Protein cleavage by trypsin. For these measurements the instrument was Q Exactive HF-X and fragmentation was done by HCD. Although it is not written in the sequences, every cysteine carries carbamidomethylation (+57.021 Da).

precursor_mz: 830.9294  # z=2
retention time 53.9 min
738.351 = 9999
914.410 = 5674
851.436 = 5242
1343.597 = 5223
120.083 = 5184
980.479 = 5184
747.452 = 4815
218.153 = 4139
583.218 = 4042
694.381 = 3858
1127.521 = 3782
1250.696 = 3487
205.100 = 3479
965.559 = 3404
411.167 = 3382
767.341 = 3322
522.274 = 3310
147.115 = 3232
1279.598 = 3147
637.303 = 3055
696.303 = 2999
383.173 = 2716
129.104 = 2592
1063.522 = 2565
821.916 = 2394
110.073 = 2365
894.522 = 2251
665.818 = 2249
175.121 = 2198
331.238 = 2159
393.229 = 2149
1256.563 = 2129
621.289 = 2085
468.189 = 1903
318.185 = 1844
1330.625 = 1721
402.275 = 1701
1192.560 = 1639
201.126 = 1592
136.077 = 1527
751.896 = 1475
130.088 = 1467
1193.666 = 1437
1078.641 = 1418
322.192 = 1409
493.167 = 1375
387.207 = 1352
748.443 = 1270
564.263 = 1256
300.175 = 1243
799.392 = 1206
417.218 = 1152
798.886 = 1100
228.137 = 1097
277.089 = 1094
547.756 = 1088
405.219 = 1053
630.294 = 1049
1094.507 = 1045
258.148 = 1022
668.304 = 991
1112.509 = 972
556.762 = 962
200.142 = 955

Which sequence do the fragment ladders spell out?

Precursor: m/z 830.9294; charge: 2+; neutral mass: 1659.844 Da.

y ladder as read from the C-terminus, with water plus a proton (19.018) as the base:
y1 147.115: +128.097 = K
y2 218.153: +71.038 = A
y3 331.238: +113.085 = L/I
y4 402.275: +71.037 = A
y? 747.452: +345.177 = residues left unassigned
y? 894.522: +147.070 = F
y? 965.559: +71.037 = A
y? 1078.641: +113.082 = L/I
y? 1193.666: +115.025 = D
y? 1250.696: +57.030 = G
Going from the last y ion to the whole peptide (MH+): 410.16 = residues left unassigned

b series, N-terminal end first, starting from the mass of a proton (1.007):
b? 411.167: +410.160 = residues left unassigned
b? 468.189: +57.022 = G
b? 583.218: +115.029 = D
b? 696.303: +113.085 = L/I
b? 767.341: +71.038 = A
b? 914.410: +147.069 = F
b? 1112.509: +198.099 = a gap that could be P + T
b? 1330.625: +218.116 = a gap that could be A + F
From the last b ion to the whole peptide (MH+ - H2O): 312.22 = maybe R + R

The complement of y 402.275 lies 147.07 from b 1112.509: F

Reading, N- to C-terminus: [gap 410.160]GDLAF[gap 198.099]FALAK (unresolved stretches are given as masses). L stands for leucine or isoleucine, which have the same mass.

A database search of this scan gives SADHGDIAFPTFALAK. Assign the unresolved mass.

410.160 = SADH (calculated 410.155)
198.099 = PT (calculated 198.100)
Whole peptide: calculated 1659.826 Da, measured 1659.844.

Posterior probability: 0.99
Assignments:
110.073	immonium H
120.083	immonium F
129.104	y1-H2O
130.088	y1-NH3
147.115	y1
200.142	y2-H2O
201.126	y2-NH3
218.153	y2
331.238	y3
383.173	a4
402.275	y4
411.167	b4
417.218	int. AFPT
468.189	b5
547.756	b11-H2O^2+
556.762	b11^2+
583.218	b6
621.289	b12-H2O^2+
630.294	b12^2+
665.818	b13^2+
668.304	a7
694.381	y13^2+
696.303	b7
747.452	y7
751.896	y14^2+
767.341	b8
894.522	y8
914.410	b9
965.559	y9
1078.641	y10
1094.507	b11-H2O
1112.509	b11
1193.666	y11
1250.696	y12
1330.625	b13
Likely also present: FGISEM(ox)EITDEAFR, 2+, precursor 830.89. Ions: y1 175.121, b2 205.100, b3 318.185, y2 322.192, y3 393.229, b4 405.219, y4 522.274, y5 637.303, y6 738.351, y7 851.436, y8 980.479, y9 1127.521, y10 1256.563, y11 1343.597